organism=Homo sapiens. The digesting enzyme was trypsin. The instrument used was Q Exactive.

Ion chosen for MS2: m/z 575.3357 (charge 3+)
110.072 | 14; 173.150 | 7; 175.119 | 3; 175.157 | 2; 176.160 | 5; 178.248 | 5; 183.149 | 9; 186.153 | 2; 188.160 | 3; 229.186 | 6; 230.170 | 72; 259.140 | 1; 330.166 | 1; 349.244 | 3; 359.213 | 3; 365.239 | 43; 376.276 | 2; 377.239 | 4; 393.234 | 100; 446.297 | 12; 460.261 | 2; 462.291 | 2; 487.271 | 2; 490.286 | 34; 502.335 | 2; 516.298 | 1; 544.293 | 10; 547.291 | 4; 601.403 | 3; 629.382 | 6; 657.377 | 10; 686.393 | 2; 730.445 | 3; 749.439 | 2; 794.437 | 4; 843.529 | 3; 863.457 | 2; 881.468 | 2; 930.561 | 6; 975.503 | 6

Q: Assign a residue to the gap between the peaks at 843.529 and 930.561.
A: The residue matching the gap of 87.032 is serine (S), residue mass 87.032.

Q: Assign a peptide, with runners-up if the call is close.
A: [+229.1629]-EQGIHSLEVLITR (prob. 0.99)

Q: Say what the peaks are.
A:
- imm H, 110.072
- y1, 175.119
- cleaved tag, 230.170
- y2-NH3, 259.140
- b1, 359.213
- b2, 487.271
- y4, 502.335
- a3, 516.298
- b3, 544.293
- y5, 601.403
- a4, 629.382
- b4, 657.377
- y6, 730.445
- b5, 794.437
- y7, 843.529
- b6-H2O, 863.457
- b6, 881.468
- y8, 930.561

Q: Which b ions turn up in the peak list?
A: b1, b2, b3, b4, b5 and b6.